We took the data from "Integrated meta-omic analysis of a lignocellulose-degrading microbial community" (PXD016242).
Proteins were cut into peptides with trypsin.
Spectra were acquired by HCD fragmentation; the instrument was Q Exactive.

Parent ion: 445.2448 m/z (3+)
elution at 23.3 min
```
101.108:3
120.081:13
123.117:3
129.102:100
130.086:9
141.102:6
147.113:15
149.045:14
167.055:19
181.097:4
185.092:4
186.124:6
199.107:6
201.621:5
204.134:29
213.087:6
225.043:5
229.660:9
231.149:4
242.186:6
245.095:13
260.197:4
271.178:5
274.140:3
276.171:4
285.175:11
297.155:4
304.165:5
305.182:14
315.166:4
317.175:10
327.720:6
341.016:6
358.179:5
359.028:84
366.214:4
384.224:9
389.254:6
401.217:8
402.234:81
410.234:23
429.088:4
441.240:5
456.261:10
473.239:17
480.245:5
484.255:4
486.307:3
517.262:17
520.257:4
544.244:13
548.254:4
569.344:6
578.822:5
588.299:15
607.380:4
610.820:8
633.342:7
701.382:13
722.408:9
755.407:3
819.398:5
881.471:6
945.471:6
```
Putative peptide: IKFPM(ox)LADPTGK (firm)
Elemental formula: C61H100N14O17S; Bonds covered: 11 of 11; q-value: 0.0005; Measured neutral mass: 1332.713 Da
Interpreted peaks: 101.108 [imm. K]; 120.081 [imm. F]; 129.102 [y1-H2O+]; 130.086 [y1-NH3+]; 147.113 [y1+]; 186.124 [b3-H2O++]; 201.621 [y4++]; 204.134 [y2+]; 242.186 [b2+]; 305.182 [y3+]; 317.175 [b5++]; 358.179 [int PM(ox)L]; 384.224 [y4-H2O+]; 389.254 [b3+]; 402.234 [y4+]; 441.240 [y9-CH4SO++]; 473.239 [y9++]; 486.307 [b4+]; 517.262 [y5+]; 520.257 [int KFPM(ox)]; 544.244 [int PM(ox)LAD]; 569.344 [b5-CH4SO+]; 578.822 [y11-CH4SO++]; 588.299 [y6+]; 610.820 [y11++]; 633.342 [b5+]; 701.382 [y7+]; 881.471 [y9-CH4SO+]; 945.471 [y9+]